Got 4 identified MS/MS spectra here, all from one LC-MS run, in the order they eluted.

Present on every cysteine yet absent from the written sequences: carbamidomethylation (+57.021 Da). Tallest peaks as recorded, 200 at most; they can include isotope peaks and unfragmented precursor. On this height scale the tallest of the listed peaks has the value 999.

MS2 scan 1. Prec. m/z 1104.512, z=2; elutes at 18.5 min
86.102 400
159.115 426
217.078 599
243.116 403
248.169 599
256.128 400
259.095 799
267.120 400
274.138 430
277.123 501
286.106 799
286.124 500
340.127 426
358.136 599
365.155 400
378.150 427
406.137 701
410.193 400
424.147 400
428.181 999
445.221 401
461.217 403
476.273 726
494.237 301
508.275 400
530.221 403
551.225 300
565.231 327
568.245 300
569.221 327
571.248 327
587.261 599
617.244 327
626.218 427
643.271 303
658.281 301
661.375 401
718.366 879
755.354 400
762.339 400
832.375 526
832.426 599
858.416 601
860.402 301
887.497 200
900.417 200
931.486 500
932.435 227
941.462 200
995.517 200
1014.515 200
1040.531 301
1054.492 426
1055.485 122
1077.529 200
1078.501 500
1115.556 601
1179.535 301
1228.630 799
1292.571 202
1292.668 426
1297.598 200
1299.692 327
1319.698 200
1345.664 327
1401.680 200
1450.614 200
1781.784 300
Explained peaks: b2 at 217.078; y2 at 248.169; internal PSA at 256.128; internal SVS at 274.138; b3-H2O at 286.106; internal GGQD at 358.136; y4 at 476.273; b7-H2O at 643.271; y6 at 661.375; y7 at 718.366; y8 at 832.426; y9 at 931.486; y10-CH4SO at 1014.515; y10 at 1078.501; y11 at 1179.535; y12 at 1292.668; y13-CH4SO at 1299.692; y13-H2O at 1345.664
Rank 1: TDSVSNGPSALTM(ox)VNGGQDLTK
Confidence: probable
Other contenders: none in contention
Calculated monoisotopic mass: 2207.0376 Da
Backbone bonds with an ion: 10 of 21

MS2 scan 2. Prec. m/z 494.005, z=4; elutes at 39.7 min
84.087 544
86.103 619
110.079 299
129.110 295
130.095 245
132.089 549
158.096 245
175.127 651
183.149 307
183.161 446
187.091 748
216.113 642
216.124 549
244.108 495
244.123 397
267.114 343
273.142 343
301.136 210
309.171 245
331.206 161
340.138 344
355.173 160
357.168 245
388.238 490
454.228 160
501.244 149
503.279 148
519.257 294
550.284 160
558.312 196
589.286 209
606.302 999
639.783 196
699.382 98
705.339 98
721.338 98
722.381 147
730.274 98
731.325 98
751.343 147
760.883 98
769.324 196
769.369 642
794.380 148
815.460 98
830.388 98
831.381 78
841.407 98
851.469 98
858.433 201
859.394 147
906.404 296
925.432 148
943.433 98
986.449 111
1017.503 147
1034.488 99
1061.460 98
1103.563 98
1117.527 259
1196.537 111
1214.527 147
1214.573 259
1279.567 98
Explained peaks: imm(R) at 129.110; y1-NH3 at 158.096; a2 at 216.113; b2 at 244.108; y3 at 331.206; y4 at 388.238; b4 at 454.228; internal KPM(ox)Q at 501.244; y5 at 519.257; y6-NH3 at 589.286; y6 at 606.302; y11^2 at 639.783; y7-H2O at 751.343; y7 at 769.369; b15-H2O^2 at 841.407; y8 at 906.404; y9 at 1034.488; y10-CH4SO at 1117.527; y11-CH4SO at 1214.573
Rank 1: GWIPIKPM(ox)QHYSMGGVR
Confidence: confident
Other contenders: none in contention
Calculated monoisotopic mass: 1971.9811 Da
Backbone bonds with an ion: 10 of 16

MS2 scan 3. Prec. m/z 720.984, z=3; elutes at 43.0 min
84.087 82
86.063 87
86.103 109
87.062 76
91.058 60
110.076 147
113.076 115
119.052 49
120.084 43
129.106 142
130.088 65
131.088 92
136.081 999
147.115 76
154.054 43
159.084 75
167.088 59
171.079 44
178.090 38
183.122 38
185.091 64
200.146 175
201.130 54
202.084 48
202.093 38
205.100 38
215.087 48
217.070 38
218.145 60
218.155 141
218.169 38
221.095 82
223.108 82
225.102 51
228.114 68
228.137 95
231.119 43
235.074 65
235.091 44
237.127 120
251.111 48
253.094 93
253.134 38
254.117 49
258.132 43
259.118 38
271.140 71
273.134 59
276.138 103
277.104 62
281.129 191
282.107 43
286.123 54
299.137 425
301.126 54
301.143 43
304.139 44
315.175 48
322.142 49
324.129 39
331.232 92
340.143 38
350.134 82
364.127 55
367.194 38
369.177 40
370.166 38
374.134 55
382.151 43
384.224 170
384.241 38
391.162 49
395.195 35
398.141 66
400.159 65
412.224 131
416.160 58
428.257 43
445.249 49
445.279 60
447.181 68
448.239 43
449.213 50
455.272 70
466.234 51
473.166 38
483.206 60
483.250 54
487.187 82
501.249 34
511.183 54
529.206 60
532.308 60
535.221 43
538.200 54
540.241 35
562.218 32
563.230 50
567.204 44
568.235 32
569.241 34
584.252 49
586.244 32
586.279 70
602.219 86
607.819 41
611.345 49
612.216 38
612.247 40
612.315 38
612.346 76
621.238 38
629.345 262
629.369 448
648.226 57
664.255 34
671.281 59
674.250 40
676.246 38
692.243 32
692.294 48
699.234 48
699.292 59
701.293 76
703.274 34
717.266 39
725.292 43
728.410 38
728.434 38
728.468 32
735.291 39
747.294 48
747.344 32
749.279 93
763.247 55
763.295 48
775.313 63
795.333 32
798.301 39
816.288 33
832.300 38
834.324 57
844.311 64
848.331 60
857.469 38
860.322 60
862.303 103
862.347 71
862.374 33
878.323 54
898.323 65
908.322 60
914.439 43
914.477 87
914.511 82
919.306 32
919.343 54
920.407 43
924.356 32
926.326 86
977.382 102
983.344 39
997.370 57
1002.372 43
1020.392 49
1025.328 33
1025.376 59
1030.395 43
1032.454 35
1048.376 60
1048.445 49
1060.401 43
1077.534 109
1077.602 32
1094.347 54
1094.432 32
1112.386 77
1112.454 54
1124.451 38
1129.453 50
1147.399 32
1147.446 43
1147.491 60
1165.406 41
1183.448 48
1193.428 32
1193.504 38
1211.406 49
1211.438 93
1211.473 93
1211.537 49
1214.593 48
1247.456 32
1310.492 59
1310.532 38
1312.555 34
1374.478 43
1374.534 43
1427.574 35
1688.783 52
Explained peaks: y1-NH3 at 130.088; y1 at 147.115; y2-NH3 at 201.130; y2 at 218.145; b3-H2O at 304.139; y6^2 at 315.175; b3 at 322.142; y3 at 331.232; b4-H2O at 391.162; y4-NH3 at 428.257; y4 at 445.279; y5 at 532.308; b5-H2O at 538.200; y11^2 at 607.819; y6-H2O at 611.345; y6-NH3 at 612.346; y6 at 629.369; b12^2 at 717.266; y7 at 728.434; b7 at 832.300; y8 at 857.469; y9 at 914.511; y16^2 at 920.407; y10 at 1077.534; y11 at 1214.593; b10 at 1247.456; y15-CH4SO at 1688.783
Rank 1: GTYSM(ox)EFDHYGEVPSNIAK
Confidence: probable
Other contenders: none in contention
Calculated monoisotopic mass: 2159.9470 Da
Backbone bonds with an ion: 13 of 18

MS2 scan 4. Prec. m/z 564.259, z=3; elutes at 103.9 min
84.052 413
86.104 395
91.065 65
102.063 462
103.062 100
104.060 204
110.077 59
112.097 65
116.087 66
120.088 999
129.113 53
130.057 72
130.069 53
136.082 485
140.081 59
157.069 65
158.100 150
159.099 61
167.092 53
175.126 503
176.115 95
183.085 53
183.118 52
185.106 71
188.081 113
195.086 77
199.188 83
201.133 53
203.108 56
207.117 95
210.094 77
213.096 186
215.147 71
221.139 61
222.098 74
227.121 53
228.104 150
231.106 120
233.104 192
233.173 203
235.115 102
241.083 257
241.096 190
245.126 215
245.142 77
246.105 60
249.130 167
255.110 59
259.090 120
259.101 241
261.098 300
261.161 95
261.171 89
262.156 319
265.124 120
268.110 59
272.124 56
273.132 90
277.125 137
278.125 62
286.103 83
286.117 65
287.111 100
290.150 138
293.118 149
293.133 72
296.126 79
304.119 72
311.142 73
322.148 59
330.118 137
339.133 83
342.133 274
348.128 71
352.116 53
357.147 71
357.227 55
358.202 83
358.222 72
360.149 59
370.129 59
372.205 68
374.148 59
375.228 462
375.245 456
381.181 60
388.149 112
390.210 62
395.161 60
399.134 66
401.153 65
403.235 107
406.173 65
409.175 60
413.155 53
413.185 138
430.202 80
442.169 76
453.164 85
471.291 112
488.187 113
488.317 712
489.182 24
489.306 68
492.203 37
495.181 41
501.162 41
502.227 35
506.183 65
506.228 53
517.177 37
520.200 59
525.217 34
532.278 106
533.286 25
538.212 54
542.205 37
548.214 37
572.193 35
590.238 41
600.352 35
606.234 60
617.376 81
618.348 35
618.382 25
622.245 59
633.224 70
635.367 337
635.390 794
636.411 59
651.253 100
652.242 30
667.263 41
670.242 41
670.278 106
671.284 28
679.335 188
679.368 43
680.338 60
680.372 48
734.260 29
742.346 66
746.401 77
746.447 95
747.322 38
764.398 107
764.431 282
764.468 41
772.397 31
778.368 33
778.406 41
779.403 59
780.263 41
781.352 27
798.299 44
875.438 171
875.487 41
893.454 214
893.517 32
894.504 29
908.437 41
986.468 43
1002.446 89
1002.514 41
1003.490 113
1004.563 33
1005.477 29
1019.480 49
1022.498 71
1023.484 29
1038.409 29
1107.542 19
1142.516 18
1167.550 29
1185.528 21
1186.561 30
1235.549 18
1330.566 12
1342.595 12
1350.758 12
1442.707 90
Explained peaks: imm(R) at 129.113; y1 at 175.126; a2 at 233.104; y2-NH3 at 245.126; internal SSA at 246.105; b2 at 261.098; y2 at 262.156; internal ESS-H2O at 286.103; internal ESS at 304.119; b3-H2O at 330.118; b3 at 348.128; y3-H2O at 357.227; y3-NH3 at 358.202; y3 at 375.228; internal SSAY at 409.175; y4-NH3 at 471.291; b5-H2O at 488.187; y4 at 488.317; b5-H2O 13C at 489.182; b5 at 506.183; y5-H2O at 617.376; y5-NH3 at 618.348; y5-H2O 13C at 618.382; y5 at 635.390; b6-H2O at 651.253; y6-H2O at 746.401; y6 at 764.431; b7-H2O at 780.263; b7 at 798.299; y7-H2O at 875.438; y7 at 893.454; y8-NH3 at 1005.477; y8 at 1022.498; b9-H2O at 1038.409; y9-H2O at 1167.550
Rank 1: MESSAYEEEFLLSR
Confidence: confident
Other contenders: none in contention
Calculated monoisotopic mass: 1689.7556 Da
Backbone bonds with an ion: 11 of 13

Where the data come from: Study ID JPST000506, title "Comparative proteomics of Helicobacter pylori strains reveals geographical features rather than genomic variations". Protease used: trypsin.